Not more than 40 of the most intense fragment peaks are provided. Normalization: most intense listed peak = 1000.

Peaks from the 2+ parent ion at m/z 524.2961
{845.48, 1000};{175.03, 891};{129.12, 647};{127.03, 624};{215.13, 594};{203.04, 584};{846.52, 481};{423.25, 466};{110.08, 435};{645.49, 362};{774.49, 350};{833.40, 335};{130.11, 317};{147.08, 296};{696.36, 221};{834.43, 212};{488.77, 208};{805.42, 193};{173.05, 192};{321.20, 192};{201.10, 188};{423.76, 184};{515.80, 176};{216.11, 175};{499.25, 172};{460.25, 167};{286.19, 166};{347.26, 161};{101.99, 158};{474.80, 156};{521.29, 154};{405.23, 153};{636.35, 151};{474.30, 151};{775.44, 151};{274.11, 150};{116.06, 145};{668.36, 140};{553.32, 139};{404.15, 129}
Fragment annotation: 129.12: y1-H2O, 147.08: y1, 175.03: a2, 203.04: b2, 274.11: b3, 347.26: y3, 423.25: y8++, 460.25: y4, 488.77: y9++, 645.49: y6, 774.49: y7, 775.44: y7 13C, 845.48: y8, 846.52: y8 13C
First choice: AMAEGKITVK
Reliability: 99%
Modified residues: none | Formula: C45H82N12O14S | Theoretical neutral mass: 1046.5794 Da | Matched intensity: 50% | Bond coverage: 7 of 9 | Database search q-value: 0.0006 | Source protein: Periplakin (PPL, O60437) | Protein's organism: Homo sapiens | Precursor neutral mass: 1046.578 Da

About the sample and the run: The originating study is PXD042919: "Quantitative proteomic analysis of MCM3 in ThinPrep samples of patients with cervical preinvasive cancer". The sample material stems from Homo sapiens. The sample: material: cervical cytology cells (ThinPrep liquid-based sample); method: Orbitrap Fusion, DDA. Protease for the digest: trypsin. Fragment masses are of low resolution, good to about 0.5 m/z.